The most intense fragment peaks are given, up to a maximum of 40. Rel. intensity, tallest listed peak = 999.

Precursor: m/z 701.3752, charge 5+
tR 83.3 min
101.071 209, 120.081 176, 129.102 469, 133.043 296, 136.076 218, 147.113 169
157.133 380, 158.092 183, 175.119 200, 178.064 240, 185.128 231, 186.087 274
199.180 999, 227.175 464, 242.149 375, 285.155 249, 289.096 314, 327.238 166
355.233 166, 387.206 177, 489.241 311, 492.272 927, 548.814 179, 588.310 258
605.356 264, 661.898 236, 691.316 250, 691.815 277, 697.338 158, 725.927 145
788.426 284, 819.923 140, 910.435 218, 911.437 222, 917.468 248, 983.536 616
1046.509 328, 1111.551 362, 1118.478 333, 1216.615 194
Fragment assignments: 147.113 [y1 +K], 983.536 [y8], 492.272 [y8^2+], 548.814 [y9^2+ +I], 605.356 [y10^2+ +I], 661.898 [y11^2+ +I], 725.927 [y12^2+ +Q], 227.175 [b2 +II], 387.206 [b3 +C(cam)], 129.102 [y1-H2O], 199.180 [a2], 355.233 [internal QII], 101.071 [Q immonium], 133.043 [C(cam) immonium]
Call: IIC(cam)ILSHPIKNTNDANSC(cam)QIIIPQNQVNRK via the M+1 peak
Probability: 0.85
PTMs: carbamidomethylation on C3 and carbamidomethylation on C18 | Backbone bonds with an ion: 8 of 29 | Residues whose order the peaks leave open: I4-C18, P23-R29

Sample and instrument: The sample material stems from Homo sapiens. Digestion enzyme: trypsin. Fragmentation: HCD.